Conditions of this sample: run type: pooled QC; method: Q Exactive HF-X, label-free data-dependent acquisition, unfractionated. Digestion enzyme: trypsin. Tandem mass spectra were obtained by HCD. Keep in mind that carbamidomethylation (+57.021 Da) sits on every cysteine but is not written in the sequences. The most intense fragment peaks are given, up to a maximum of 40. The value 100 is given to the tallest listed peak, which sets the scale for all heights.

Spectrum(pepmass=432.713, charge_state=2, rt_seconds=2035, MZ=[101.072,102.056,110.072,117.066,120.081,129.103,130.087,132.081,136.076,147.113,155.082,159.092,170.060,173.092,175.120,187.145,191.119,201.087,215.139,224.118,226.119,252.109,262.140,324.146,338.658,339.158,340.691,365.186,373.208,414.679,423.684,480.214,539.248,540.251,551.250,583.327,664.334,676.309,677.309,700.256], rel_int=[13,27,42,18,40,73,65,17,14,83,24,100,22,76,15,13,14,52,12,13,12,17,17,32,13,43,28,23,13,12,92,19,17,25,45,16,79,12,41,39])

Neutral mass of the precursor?
863.411 Da, obtained as 2 × (m/z − 1.00728).

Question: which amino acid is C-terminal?
That is lysine (K).

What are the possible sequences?
AELADSMK
Chance of being right: 90%

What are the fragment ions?
Imm-E	102.06
y1-18	129.10
y1-17	130.09
y1	147.11
a2	173.09
b2	201.09
y3	365.19
y4	480.21
y5	551.25
y6	664.33

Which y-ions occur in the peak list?
y1, y3, y4, y5 and y6.

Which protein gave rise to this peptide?
Isoform 4 of Microtubule-associated protein 4 (MAP4, P27816-4), residues 138 to 145.

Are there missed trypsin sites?
Zero.